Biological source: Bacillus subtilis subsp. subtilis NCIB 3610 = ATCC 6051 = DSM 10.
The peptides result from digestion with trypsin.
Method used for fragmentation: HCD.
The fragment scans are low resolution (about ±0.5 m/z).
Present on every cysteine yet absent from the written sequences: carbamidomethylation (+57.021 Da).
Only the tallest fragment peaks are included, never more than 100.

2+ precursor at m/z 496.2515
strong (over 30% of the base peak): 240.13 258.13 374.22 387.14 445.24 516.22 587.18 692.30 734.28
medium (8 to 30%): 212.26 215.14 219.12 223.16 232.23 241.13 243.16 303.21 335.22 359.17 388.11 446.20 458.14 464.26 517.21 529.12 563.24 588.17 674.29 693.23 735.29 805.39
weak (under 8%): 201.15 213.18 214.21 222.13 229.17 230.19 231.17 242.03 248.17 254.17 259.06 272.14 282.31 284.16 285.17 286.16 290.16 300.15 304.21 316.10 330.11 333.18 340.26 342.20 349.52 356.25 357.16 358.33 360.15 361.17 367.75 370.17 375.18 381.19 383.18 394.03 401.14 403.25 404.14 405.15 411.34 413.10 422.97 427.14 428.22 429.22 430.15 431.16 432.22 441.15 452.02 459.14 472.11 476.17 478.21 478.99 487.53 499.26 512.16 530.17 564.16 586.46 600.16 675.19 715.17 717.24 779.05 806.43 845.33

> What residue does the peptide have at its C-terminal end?
R = arginine.

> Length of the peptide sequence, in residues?
10 amino acid residues.

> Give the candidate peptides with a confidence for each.
EQFAAAAAGR
Reliability: 99%

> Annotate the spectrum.
734.28 y(8) | 516.22 y(6) | 587.18 y(7) | 445.24 y(5) | 240.13 b(2)-H2O | 387.14 b(3)-H2O | 374.22 y(4) | 258.13 b(2) | 735.29 y(8) iso1 | 458.14 b(4)-H2O | 588.17 y(7) iso1 | 517.21 y(6) iso1 | 303.21 y(3) | 446.20 y(5) iso1 | 215.14 y(2)-NH3 | 223.16 y(5)(2+) | 232.23 y(2) | 375.18 y(4) iso1 | 405.15 b(3) | 286.16 y(3)-NH3 | 285.17 y(3)-H2O | 230.19 a(2) | 357.16 y(4)-NH3 | 428.22 y(5)-NH3 | 499.26 y(6)-NH3

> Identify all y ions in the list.
y2, y3, y4, y5, y6, y7 and y8.

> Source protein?
Superoxide dismutase [Mn] (sodA, P54375), residues 117 to 126.